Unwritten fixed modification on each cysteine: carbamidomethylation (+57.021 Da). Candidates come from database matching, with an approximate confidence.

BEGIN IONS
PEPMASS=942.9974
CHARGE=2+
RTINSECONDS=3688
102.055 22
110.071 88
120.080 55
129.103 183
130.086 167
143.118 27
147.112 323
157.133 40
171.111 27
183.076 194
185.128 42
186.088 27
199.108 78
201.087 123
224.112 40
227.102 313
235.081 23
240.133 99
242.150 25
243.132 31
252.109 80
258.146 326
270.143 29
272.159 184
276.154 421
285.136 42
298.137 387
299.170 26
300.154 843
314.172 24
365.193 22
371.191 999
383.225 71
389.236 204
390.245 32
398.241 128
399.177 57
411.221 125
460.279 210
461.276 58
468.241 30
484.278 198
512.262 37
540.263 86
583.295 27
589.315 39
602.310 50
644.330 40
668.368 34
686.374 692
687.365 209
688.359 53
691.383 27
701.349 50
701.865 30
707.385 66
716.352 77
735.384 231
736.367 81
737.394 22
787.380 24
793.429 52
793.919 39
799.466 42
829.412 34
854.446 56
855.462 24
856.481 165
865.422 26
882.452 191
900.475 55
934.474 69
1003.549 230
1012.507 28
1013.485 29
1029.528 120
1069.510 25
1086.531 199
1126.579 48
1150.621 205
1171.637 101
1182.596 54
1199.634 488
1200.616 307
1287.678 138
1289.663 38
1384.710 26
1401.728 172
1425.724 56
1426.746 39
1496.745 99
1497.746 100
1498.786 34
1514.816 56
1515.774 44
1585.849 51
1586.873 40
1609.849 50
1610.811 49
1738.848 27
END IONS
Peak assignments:
102.055 a1
110.071 immonium H
120.080 immonium F
129.103 y1-H2O
130.086 y1-NH3
143.118 int(AV-CO)
147.112 y1
157.133 int(AI-CO)
171.111 int(AV)
183.076 b2-H2O
185.128 int(AI)
199.108 int(PE-CO)
201.087 b2
227.102 int(PE)
242.150 int(AVA)
252.109 int(NH)
258.146 y2-H2O
272.159 a3
276.154 y2
285.136 int(HF)
300.154 b3
314.172 int(EAI)
365.193 int(INH)
371.191 b4
389.236 y3
398.241 int(VAIN)
399.177 int(NHF)
460.279 y4
484.278 b5
512.262 int(INHF)
589.315 y5
644.330 y11^2
668.368 y6-H2O
686.374 y6
701.349 y12^2
707.385 a7
735.384 b7
793.429 y14^2
799.466 y7
856.481 y8
865.422 b8-NH3
882.452 b8
934.474 precursor-NH3^2
1003.549 y9
1012.507 b9-NH3
1029.528 b9
1069.510 b10-NH3
1086.531 b10
1150.621 y10
1171.637 a11
1182.596 b11-NH3
1199.634 b11
1287.678 y11
1384.710 y12-NH3
1401.728 y12
1425.724 b13
1496.745 b14
1497.746 y13-NH3
1514.816 y13
1585.849 y14
1609.849 b15
1738.848 b16
Peptide: [+42.0106]-SAVAINHFFGLPEAIEK - near certain, 99%
PTMs: acetylation on the N-terminus | Precursor mass error: +1.1 ppm | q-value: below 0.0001 | From protein: 17.4 kDa class III heat shock protein (HSP17.4B, Q9SYG1) | Residues: 2-18 | Residues whose order the peaks leave open: S1-A2

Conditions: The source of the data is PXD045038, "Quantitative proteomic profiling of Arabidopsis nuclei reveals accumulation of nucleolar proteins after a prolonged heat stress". The sample is from Arabidopsis thaliana. Sample conditions: strain: Col-0; material: seedling nuclei; time: 15-day-old seedlings; medium: MS medium with 1% sucrose; extract: nuclear protein extract. Digested with trypsin. Recorded on Q Exactive Plus.